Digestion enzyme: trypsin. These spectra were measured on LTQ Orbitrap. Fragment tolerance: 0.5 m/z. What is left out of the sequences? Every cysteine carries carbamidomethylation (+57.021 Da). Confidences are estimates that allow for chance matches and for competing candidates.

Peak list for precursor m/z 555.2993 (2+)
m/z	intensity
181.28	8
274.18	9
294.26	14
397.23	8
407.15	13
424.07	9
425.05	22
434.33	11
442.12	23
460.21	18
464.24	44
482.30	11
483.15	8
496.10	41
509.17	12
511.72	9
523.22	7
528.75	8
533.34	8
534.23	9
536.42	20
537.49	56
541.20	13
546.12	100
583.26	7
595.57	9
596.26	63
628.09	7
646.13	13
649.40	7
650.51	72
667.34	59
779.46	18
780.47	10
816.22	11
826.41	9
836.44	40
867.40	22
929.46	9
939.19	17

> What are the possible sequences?
#1 SGEGEVSGLLR(+6) (0.99)

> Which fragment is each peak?
546.12: precursor-H2O++ | 650.51: y6 | 464.24: y4 | 836.44: y8 | 442.12: b5-H2O | 460.21: b5 | 779.46: y7 | 294.26: y2 | 646.13: b7 | 541.20: b6-H2O | 407.15: y3 | 816.22: b9 | 780.47: y7 isotope | 534.23: y5-NH3 | 274.18: b3 | 511.72: y10++ | 929.46: b10 | 181.28: y1 | 533.34: y5-H2O | 628.09: b7-H2O

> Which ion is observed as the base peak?
m/z 546.12: precursor-H2O++, the whole peptide after loss of water.

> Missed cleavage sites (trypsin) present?
No missed sites.

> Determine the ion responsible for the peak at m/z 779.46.
At m/z 779.46 the ion is y7, which denotes the last 7 residues (EVSGLLR), charge 1+.

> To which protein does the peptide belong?
Transcription intermediary factor 1-beta (Trim28, Q62318), residues 473 to 483.